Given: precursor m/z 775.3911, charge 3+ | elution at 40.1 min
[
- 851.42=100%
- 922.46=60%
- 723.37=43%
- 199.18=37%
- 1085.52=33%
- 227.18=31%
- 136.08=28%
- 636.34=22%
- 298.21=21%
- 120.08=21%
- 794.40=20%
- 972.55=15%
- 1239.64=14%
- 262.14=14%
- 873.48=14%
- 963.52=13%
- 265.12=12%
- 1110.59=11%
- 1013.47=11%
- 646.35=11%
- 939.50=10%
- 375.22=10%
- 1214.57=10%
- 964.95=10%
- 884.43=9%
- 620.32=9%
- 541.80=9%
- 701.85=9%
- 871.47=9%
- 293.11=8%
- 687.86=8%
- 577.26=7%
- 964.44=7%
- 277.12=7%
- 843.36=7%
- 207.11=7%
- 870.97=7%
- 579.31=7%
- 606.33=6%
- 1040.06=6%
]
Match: LLAVHDKDAFEYAGASGGFLDK [firm]
Modifications: none; Chemical formula: C106H158N26O33; Precursor mass error: +1.3 ppm; Bond coverage: 14 of 21; Neutral mass: 2323.151 Da
Fragment matches: 120.08 Imm-F; 136.08 Imm-Y; 199.18 a2; 227.18 b2; 262.14 y2; 277.12 int. FE; 298.21 b3; 375.22 y3; 579.31 y5; 620.32 b11++; 636.34 y6; 701.85 b12++; 723.37 y7; 794.40 y8; 851.42 y9; 922.46 y10; 963.52 b9; 964.44 y18++; 964.95 y18++ isotope; 1085.52 y11; 1110.59 b10; 1214.57 y12; 1239.64 b11
Probable co-eluting peptide: YEGNIVNISANIGGK (2+), giving 293.11 b2; 577.26 b5; 646.35 y7; 873.48 y9; 972.55 y10

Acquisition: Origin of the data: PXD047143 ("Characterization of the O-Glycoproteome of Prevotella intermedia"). Organism(s): Prevotella intermedia ATCC 25611 = DSM 20706. enzyme=trypsin. Instrument for these spectra: Orbitrap Fusion Lumos.